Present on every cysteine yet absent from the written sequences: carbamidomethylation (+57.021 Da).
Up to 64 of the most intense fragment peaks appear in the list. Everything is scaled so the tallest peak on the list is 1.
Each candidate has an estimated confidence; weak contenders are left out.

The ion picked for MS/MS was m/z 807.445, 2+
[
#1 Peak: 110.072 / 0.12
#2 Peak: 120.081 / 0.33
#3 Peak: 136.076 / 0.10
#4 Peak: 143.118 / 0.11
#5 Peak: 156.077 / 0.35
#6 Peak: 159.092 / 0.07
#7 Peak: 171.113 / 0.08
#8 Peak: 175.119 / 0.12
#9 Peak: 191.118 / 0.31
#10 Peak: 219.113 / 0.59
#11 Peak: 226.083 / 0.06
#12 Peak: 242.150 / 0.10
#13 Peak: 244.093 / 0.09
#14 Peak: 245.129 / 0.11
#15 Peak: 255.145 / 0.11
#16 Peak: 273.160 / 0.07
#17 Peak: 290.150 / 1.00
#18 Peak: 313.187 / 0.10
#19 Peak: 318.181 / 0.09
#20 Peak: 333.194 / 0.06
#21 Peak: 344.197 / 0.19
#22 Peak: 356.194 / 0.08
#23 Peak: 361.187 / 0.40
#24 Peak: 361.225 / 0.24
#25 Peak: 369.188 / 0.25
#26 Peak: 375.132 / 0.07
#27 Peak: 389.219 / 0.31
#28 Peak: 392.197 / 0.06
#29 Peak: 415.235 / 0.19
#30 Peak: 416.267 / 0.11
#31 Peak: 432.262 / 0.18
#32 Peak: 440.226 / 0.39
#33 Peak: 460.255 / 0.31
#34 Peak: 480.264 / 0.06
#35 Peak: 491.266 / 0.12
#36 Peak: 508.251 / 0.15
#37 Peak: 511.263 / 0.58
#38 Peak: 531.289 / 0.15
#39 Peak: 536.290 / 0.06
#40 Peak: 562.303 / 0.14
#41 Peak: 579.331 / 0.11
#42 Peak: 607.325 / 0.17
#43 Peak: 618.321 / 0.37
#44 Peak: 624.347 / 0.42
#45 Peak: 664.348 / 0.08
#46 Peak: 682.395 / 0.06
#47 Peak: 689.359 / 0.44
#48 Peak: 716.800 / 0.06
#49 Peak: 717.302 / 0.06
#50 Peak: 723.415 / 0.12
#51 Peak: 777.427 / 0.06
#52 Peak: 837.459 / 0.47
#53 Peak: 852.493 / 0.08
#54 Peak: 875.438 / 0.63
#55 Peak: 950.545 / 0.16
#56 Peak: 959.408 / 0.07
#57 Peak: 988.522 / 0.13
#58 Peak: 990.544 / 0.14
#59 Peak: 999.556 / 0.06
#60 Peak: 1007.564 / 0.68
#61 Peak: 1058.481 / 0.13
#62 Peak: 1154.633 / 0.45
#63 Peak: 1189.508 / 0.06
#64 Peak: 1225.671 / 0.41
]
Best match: AFAVAFGINVLAANVH
Probability: 99%
Theoretical neutral mass: 1612.8726 Da; Observed mass: 1612.875 Da; Residues the ladder does not order: A1-F2
Fragment assignments: 156.077 y1, 255.145 y2, 369.188 y3, 440.226 y4, 511.263 y5, 624.347 y6, 723.415 y7, 837.459 y8, 950.545 y9, 1007.564 y10, 1154.633 y11, 1225.671 y12, 219.113 b2, 290.150 b3, 389.219 b4, 460.255 b5, 607.325 b6, 664.348 b7, 777.427 b8, 990.544 b10, 191.118 a2, 361.225 a4, 432.262 a5, 579.331 a6, 143.118 internal-AV-CO, 171.113 internal-AV, 242.150 internal-AVA, 318.181 internal-FAV, 356.194 internal-AANV, 110.072 imm. H, 120.081 imm. F

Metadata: The biological material was derived from Homo sapiens. The fragments were produced by HCD.